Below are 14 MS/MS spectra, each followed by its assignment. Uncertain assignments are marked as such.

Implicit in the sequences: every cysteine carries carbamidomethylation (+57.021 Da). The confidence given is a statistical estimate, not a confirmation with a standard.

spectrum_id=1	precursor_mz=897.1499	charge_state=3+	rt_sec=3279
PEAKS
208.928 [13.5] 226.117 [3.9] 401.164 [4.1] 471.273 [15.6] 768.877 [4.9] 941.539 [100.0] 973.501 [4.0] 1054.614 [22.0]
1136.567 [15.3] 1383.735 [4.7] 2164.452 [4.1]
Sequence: no reliable match
Precursor neutral mass: 2688.428 Da

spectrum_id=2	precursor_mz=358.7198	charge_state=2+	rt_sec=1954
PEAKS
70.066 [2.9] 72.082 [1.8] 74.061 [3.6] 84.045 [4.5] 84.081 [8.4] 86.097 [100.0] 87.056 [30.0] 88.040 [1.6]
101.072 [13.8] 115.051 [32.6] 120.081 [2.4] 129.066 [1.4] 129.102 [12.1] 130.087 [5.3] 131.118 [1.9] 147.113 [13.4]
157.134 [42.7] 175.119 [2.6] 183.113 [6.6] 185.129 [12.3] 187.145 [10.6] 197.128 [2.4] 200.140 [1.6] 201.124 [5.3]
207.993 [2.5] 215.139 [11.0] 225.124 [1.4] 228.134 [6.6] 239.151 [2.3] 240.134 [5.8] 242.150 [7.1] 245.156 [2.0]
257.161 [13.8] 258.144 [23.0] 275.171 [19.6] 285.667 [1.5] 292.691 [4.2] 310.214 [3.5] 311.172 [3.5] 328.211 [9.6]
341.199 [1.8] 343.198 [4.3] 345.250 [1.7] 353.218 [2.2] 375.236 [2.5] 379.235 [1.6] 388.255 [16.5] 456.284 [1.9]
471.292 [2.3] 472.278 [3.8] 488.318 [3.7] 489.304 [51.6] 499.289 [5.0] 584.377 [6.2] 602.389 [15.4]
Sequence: no confident match
Precursor neutral mass: 715.425 Da

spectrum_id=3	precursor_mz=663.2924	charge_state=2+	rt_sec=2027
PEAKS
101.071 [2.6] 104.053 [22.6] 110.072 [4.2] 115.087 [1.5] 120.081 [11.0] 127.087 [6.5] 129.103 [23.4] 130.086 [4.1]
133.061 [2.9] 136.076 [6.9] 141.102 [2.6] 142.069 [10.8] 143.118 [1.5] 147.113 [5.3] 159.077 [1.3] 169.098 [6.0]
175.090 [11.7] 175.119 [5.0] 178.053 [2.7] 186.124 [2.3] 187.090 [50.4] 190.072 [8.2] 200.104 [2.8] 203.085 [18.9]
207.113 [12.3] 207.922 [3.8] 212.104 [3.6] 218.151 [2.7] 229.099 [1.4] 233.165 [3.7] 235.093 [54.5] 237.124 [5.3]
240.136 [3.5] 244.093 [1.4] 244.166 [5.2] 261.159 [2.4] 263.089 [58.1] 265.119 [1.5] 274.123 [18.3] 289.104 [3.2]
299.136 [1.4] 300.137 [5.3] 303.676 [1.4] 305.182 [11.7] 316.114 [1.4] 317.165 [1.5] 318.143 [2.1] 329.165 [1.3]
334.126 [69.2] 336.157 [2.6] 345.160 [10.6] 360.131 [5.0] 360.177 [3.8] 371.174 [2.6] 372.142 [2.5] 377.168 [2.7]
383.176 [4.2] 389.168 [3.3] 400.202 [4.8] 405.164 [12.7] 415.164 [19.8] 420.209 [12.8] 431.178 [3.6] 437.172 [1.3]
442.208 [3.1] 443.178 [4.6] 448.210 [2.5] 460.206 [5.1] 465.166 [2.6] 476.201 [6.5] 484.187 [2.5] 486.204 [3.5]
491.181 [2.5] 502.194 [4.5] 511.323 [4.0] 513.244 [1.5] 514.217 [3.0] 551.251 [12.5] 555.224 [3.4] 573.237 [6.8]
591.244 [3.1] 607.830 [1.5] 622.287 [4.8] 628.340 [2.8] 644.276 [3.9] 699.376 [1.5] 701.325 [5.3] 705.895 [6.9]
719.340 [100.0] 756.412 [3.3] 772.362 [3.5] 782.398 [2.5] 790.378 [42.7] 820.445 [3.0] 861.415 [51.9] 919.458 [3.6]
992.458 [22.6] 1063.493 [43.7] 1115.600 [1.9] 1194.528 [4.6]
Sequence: MMAMAAPAMDSAK
Posterior probability: 99%
Mass error: +4.1 ppm | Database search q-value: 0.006 | Precursor neutral mass: 1324.570 Da | Stretches of unproven order: none
Matched peaks: 104.053 immonium M; 129.103 y1-H2O; 130.086 y1-NH3; 141.102 int(AP-CO); 147.113 y1; 159.077 int(SA); 169.098 int(AP); 175.090 int(MA-CO); 203.085 int(MA); 218.151 y2; 235.093 a2; 240.136 int(AAP); 263.089 b2; 274.123 int(AMA); 300.137 int(PAM); 305.182 y3; 316.114 b3-H2O; 334.126 b3; 345.160 int(AMAA); 360.177 y7++; 371.174 int(MAAP); 405.164 int(MAMA); 415.164 int(PAMD); 420.209 y4; 437.172 a4; 465.166 b4; 502.194 int(PAMDS); 551.251 y5; 573.237 int(PAMDSA); 622.287 y6; 701.325 y7-H2O; 719.340 y7; 772.362 y8-H2O; 790.378 y8; 861.415 y9; 992.458 y10; 1063.493 y11; 1194.528 y12

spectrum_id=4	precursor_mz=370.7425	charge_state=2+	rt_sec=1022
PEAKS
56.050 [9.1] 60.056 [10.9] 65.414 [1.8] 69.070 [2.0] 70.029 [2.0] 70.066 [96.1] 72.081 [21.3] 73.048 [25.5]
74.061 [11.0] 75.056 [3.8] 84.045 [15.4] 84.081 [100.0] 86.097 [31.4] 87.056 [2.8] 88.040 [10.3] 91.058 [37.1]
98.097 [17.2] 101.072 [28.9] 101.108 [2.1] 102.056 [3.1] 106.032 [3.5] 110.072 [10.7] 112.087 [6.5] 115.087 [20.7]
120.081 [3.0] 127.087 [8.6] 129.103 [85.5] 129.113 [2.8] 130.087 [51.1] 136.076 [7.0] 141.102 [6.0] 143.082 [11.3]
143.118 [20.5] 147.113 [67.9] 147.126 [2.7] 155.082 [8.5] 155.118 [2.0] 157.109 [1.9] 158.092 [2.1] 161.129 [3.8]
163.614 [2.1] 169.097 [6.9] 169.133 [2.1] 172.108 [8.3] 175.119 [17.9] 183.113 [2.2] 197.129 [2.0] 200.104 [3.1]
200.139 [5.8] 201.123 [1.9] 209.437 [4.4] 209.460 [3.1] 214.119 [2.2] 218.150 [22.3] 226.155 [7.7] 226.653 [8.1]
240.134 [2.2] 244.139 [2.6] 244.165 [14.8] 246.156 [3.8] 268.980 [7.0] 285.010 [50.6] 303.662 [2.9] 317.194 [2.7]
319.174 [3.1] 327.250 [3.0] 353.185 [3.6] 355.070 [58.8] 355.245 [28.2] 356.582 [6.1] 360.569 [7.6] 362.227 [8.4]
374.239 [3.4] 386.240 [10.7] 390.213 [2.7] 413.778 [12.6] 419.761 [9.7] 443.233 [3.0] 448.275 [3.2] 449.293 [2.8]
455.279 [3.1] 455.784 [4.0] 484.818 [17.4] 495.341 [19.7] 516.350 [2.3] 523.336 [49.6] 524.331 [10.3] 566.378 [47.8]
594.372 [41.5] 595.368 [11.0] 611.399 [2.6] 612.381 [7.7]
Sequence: no peptide assigned
Precursor neutral mass: 739.470 Da

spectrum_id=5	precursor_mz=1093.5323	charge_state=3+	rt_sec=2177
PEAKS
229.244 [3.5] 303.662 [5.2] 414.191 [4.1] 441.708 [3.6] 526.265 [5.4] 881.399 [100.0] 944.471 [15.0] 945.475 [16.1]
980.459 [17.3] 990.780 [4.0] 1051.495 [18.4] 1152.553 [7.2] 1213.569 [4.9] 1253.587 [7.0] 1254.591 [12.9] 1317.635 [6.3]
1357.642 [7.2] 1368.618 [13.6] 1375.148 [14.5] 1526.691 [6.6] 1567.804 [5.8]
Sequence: no peptide assigned
Precursor neutral mass: 3277.575 Da

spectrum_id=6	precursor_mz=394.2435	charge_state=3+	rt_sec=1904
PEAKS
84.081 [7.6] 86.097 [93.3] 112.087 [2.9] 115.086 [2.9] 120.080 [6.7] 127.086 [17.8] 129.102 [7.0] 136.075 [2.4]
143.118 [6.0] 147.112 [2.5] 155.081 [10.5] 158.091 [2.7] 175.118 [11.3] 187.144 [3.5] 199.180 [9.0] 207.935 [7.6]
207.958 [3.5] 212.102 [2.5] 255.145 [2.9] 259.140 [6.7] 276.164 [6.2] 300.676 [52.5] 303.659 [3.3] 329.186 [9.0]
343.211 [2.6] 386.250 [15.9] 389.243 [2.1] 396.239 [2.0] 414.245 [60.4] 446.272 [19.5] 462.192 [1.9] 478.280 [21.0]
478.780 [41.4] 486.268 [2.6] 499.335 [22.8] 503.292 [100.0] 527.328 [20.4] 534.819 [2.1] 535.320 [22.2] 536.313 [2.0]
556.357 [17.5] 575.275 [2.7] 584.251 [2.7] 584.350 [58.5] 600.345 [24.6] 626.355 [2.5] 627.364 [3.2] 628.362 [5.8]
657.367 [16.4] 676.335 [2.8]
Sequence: unidentified
Precursor neutral mass: 1179.709 Da
A peptide near this m/z would explain some peaks: RVSALGPGGLTR [z=3] - 175.118 y1; 276.164 y2; 343.211 b3; 414.245 b4; 446.272 y4; 503.292 y5; 527.328 b5; 584.350 b6; 600.345 y6; 657.367 y7

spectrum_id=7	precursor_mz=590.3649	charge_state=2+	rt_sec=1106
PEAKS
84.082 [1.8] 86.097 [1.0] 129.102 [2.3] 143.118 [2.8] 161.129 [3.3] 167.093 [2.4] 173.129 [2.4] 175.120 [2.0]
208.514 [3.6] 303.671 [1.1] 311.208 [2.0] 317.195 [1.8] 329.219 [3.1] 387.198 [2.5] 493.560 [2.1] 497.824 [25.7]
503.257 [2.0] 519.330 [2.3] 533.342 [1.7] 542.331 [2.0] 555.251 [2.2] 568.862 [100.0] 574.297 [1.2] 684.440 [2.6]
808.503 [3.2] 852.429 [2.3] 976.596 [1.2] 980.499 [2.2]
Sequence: unassigned
Precursor neutral mass: 1178.715 Da

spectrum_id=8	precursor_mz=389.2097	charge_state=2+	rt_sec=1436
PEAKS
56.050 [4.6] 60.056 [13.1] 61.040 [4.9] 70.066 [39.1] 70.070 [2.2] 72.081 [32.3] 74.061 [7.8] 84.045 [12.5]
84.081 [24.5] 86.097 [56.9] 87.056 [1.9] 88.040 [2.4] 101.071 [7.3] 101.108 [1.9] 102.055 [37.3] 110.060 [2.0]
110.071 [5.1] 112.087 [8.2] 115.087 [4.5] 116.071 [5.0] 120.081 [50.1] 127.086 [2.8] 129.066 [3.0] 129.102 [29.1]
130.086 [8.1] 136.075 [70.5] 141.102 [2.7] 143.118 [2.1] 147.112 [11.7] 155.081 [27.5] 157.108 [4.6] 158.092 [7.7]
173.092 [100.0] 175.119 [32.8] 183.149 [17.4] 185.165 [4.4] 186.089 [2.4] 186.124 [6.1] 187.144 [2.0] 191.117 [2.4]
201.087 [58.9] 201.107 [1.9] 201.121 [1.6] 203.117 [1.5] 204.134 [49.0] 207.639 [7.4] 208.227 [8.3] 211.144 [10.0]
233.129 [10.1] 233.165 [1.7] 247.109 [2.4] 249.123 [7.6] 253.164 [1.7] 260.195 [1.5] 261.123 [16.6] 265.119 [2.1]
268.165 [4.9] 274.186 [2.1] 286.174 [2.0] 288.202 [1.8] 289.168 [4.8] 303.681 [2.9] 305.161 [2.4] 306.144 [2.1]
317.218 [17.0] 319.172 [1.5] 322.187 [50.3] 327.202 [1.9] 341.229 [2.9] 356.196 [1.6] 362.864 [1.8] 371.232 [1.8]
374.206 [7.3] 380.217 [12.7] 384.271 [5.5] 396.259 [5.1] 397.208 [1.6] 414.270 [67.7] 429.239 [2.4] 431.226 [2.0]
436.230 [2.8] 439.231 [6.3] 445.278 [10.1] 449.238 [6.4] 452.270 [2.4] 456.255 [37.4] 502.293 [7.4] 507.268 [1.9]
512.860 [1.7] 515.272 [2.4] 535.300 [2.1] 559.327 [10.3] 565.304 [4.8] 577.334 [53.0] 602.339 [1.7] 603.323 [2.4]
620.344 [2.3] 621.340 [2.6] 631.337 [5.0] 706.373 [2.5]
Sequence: unassigned
Precursor neutral mass: 776.405 Da

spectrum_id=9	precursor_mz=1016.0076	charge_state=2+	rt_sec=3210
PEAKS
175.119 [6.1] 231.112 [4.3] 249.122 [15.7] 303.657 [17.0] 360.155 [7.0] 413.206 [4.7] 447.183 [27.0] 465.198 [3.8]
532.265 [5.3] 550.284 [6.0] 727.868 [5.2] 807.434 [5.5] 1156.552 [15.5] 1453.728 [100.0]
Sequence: FTESIPTVSFDSGLIFDR
Posterior probability: 90%
Mass error: +0.5 ppm | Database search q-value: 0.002 | Precursor neutral mass: 2030.001 Da | Stretches of unproven order: F1-T2, E3-S4, P6-V8, S9-D11, S12-D17
Matched peaks: 175.119 y1; 231.112 b2-H2O; 249.122 b2; 360.155 b3-H2O; 447.183 b4-H2O; 465.198 b4; 807.434 y7; 1156.552 y10; 1453.728 y13

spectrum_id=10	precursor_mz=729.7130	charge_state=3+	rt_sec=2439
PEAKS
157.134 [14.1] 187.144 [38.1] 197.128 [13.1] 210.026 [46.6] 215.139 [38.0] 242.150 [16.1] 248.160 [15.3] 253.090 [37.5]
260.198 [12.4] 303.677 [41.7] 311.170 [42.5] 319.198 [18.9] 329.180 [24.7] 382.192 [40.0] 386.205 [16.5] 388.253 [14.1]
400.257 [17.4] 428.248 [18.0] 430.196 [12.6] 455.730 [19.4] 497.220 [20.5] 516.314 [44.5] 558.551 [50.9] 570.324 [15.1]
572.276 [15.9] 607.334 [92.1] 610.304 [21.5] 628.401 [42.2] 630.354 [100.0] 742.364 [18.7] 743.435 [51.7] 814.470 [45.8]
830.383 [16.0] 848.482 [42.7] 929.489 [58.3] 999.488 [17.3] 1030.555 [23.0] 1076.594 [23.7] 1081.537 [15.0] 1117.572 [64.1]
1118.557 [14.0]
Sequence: unassigned
Precursor neutral mass: 2186.117 Da

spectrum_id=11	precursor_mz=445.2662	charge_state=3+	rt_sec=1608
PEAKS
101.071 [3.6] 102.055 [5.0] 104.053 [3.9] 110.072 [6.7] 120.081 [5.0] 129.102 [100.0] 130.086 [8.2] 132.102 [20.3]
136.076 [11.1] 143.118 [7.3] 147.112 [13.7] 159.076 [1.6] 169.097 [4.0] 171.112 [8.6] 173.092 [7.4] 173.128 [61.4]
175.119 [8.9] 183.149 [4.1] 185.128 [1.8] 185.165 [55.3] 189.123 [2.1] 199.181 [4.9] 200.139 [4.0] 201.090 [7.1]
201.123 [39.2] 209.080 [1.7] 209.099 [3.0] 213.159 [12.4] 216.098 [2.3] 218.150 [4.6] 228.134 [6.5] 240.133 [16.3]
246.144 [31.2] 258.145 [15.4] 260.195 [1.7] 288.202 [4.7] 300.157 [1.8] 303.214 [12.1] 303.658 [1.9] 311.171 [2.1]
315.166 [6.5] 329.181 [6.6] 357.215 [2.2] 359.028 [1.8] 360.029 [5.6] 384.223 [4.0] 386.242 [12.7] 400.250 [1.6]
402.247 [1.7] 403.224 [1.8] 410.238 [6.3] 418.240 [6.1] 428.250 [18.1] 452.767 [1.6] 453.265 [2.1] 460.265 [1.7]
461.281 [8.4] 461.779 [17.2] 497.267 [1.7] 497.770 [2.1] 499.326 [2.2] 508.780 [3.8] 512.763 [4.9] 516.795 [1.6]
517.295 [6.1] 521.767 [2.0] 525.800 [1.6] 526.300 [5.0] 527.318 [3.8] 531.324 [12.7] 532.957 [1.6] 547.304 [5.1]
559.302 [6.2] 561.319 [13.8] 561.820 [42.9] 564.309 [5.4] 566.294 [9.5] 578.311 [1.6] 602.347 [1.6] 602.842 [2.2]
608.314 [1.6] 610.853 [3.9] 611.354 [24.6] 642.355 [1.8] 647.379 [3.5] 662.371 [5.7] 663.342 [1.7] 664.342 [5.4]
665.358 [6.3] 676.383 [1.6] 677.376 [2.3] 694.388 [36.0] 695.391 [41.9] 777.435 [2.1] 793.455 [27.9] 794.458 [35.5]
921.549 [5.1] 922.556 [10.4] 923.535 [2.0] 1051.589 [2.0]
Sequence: not identified
Precursor neutral mass: 1332.777 Da

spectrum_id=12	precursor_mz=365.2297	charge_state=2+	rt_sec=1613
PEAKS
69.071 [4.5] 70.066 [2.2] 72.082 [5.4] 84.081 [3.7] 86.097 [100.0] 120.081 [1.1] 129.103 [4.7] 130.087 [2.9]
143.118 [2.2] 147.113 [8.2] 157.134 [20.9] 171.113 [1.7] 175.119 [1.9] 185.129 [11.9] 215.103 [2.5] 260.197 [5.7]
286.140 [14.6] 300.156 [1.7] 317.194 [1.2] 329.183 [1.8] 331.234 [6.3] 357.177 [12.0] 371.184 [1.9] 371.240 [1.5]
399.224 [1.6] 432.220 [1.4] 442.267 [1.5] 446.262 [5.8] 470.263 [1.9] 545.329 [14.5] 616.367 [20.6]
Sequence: IAVDAIK
Posterior probability: 95%
Mass error: +2.2 ppm | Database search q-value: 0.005 | Precursor neutral mass: 728.445 Da | Stretches of unproven order: none
Matched peaks: 72.082 immonium V; 84.081 immonium K-NH3; 86.097 immonium L/I; 129.103 y1-H2O; 130.087 y1-NH3; 143.118 int(AV-CO); 147.113 y1; 157.134 a2; 171.113 int(AV); 185.129 b2; 215.103 int(VD); 260.197 y2; 286.140 int(AVD); 300.156 int(DAI); 331.234 y3; 357.177 int(AVDA); 399.224 b4; 442.267 a5; 446.262 y4; 470.263 b5; 545.329 y5; 616.367 y6

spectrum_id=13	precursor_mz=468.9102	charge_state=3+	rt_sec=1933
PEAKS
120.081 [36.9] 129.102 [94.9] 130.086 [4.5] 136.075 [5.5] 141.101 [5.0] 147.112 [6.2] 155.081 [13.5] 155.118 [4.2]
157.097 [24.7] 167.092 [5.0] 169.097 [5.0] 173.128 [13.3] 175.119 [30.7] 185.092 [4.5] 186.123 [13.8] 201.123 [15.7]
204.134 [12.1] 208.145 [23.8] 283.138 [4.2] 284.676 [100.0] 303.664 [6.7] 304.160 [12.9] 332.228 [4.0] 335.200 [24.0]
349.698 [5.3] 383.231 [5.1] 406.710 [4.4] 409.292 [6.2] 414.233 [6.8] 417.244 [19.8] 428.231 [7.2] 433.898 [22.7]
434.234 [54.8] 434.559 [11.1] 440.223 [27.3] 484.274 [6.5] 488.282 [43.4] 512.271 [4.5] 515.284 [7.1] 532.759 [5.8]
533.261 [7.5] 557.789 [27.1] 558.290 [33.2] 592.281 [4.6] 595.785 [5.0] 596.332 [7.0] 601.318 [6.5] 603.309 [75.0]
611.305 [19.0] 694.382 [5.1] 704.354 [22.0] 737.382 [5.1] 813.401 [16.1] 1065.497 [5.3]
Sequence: no confident match
Precursor neutral mass: 1403.709 Da

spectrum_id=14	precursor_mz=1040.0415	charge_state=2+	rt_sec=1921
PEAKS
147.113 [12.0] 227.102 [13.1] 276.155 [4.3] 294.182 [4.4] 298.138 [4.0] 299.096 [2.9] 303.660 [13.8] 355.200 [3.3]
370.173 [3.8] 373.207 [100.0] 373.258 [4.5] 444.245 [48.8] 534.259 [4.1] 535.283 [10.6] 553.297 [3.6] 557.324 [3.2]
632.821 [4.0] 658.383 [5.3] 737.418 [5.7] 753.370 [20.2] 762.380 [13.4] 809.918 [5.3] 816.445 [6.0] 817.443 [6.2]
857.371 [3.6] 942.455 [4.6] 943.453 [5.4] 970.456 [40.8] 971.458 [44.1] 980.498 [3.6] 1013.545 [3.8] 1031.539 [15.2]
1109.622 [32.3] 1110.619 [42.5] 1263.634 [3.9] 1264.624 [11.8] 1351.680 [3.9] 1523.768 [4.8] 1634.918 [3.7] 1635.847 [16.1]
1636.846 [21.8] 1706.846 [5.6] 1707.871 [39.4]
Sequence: unidentified
Precursor neutral mass: 2078.068 Da

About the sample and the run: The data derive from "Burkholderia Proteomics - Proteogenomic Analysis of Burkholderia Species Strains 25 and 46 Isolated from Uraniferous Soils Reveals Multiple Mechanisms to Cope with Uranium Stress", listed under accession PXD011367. The sample derives from Burkholderia sp. H5.7(2011). Experimental condition: strain: SRS-46; genome: SAMN08567954; material: cells; treatment: uranyl nitrate; dose: 1000 µM uranium; time: 1 day; medium: 4 M medium with 0.04% yeast extract. Proteolysis was carried out with trypsin. The spectra were recorded on Q Exactive.